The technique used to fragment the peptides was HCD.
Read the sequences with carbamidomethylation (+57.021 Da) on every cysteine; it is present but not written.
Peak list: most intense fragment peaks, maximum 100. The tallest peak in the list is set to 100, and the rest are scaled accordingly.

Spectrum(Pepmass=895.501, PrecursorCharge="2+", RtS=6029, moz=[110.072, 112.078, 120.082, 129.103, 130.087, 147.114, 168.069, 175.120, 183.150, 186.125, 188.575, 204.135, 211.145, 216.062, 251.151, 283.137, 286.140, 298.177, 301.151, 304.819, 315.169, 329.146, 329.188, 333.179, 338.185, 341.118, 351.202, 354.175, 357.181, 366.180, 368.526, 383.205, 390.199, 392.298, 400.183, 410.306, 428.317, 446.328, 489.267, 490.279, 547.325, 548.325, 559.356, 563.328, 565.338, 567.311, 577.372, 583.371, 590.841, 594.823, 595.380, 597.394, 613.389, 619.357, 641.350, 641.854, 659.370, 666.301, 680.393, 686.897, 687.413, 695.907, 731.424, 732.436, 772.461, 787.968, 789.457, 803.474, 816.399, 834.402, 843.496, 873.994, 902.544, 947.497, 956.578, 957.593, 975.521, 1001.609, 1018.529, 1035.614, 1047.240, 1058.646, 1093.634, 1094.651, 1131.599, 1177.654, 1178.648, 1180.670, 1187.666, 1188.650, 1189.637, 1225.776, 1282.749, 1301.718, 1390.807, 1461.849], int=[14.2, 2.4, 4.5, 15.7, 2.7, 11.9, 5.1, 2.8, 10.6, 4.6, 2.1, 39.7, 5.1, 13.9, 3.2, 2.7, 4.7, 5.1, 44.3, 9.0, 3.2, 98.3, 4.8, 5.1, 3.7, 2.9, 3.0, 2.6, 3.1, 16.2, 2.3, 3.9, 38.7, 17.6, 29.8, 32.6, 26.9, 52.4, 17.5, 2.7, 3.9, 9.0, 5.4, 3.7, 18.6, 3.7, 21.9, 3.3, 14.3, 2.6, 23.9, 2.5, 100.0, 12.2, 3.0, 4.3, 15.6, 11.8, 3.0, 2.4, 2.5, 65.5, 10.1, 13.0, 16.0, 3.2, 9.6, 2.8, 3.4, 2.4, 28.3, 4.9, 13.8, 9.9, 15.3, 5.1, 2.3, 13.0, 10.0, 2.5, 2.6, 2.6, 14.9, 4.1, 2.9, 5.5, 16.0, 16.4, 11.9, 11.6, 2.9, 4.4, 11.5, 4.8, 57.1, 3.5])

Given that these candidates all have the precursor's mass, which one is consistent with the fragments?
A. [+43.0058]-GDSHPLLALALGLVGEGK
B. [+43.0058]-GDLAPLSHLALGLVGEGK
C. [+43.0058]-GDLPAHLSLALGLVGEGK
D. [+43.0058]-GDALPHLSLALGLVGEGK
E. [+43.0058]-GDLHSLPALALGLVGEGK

Candidate B. Match counts for b and y ions: 18 for A, 28 for B, 21 for C, 21 for D and 21 for E.

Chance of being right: 90%
Fragment matches:
Imm-H 110.072
y1-H2O+ 129.103
y1-NH3+ 130.087
y1+ 147.114
int PL-CO 183.150
y2-H2O+ 186.125
y2+ 204.135
int PL 211.145
b2+ 216.062
int HL 251.151
int VGE 286.140
int PLS 298.177
a3+ 301.151
y3-H2O+ 315.169
b3+ 329.146
y3+ 333.179
int LSH 338.185
y4+ 390.199
b4+ 400.183
y5+ 489.267
y11++ 547.325
y12++ 590.841
b12++ 594.823
int PLSHLA 619.357
y7-H2O+ 641.350
y7+ 659.370
y14-H2O++ 686.897
y14++ 695.907
y15++ 731.424
y8+ 772.461
y16++ 787.968
b8-H2O+ 816.399
b8+ 834.402
y9+ 843.496
b9+ 947.497
y10+ 956.578
b10+ 1018.529
y11+ 1093.634
b11+ 1131.599
y12+ 1180.670
b12+ 1188.650
b13+ 1301.718
y14+ 1390.807
y15+ 1461.849